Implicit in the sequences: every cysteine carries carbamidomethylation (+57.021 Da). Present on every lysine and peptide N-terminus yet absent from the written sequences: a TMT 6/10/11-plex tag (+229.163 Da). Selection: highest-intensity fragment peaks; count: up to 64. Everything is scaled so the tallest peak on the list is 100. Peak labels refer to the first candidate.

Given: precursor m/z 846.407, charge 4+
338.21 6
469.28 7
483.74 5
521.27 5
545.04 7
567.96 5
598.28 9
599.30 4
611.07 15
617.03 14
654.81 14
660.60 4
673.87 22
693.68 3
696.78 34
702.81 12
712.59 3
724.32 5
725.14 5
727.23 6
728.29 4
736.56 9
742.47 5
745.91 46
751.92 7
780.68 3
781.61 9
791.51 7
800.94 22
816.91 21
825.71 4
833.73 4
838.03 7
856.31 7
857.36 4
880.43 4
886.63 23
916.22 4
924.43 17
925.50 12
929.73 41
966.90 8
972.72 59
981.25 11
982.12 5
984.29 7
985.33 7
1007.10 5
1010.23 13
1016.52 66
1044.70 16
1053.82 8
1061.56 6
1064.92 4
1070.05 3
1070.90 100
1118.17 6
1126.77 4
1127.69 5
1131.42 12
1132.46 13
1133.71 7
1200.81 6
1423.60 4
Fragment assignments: y2 at 338.21 | y3 at 469.28 | y4 at 598.28 | y4 iso1 at 599.30 | b15+++ at 617.03 | b18+++ or y11-H2O++ at 702.81 | b11++ at 724.32 | y5 at 727.23 | b13++ at 816.91 | y6 at 856.31 | y6 iso1 at 857.36 | b15++ at 924.43 | b16++ at 981.25 | y7 at 984.29 | b19++ at 1126.77 | y8 at 1131.42 | y19++ at 1132.46
Candidate: PFGHDHLSAQQLASELGSFFQEEEMYR (99%)
Elemental formula: C148[13C]4H221N38[15N]O47S | Calculated monoisotopic mass: 3381.5927 Da | Matched intensity: 19% | Backbone bonds with an ion: 12 of 26 | Protein match: GDH/6PGL endoplasmic bifunctional protein (H6pd, Q8CFX1) | Observed mass: 3381.599 Da

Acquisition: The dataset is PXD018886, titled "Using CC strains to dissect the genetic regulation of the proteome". This one is from Mus musculus. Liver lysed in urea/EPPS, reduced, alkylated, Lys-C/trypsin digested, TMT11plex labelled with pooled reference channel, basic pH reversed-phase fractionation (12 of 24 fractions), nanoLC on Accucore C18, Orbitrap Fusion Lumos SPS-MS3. Recorded for this sample: material: liver; strain: Collaborative Cross inbred strains (mixed); mixed: 10 Collaborative Cross mice of both sexes plus pooled reference channel. The proteins underwent trypsin digestion. Acquisition details: instrument Orbitrap Fusion Lumos, fragmentation CID. Fragment masses are of low resolution, good to about 0.5 m/z.